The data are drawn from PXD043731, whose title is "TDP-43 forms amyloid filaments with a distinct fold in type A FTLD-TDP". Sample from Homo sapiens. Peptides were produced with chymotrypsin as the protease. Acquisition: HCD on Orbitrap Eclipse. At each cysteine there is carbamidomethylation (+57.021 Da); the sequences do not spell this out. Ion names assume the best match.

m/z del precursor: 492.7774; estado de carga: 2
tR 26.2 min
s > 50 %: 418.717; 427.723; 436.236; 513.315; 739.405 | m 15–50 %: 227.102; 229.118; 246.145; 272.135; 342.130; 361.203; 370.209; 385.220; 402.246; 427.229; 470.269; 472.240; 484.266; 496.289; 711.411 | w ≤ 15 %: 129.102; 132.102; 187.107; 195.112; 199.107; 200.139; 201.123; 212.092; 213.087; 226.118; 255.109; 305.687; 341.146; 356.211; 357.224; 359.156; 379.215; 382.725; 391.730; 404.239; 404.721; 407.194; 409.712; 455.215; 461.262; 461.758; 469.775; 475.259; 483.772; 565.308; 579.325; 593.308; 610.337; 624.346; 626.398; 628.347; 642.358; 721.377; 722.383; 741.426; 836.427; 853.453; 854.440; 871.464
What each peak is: {"y1 +L": 132.102, "y2 +N": 246.145, "y4 +PE": 472.240, "b2 +RD": 272.135, "b3 +L": 385.220, "b4 +K": 513.315, "b5(2+) +P": 305.687, "b6 +E": 739.405, "b6(2+)": 370.209, "b7 +N": 853.453, "b7(2+)": 427.229, "y2-NH3": 229.118, "y4-NH3": 455.215, "b2-NH3": 255.109, "b4-NH3": 496.289, "b6-NH3": 722.383, "b6-H2O(2+)": 361.203, "b7-NH3": 836.427, "b7-NH3(2+)": 418.717, "a3": 357.224, "a6": 711.411, "p-H2O(2+)": 483.772, "p-NH3(2+)": 484.266, "internal PE-CO": 199.107, "internal PE": 227.102, "internal PEN": 341.146}
Suggested sequence: RDLKPENL, probability 35%; RDIKPENL, probability 35%; RDLKPENI, probability 10%; RDIKPENI, probability 10%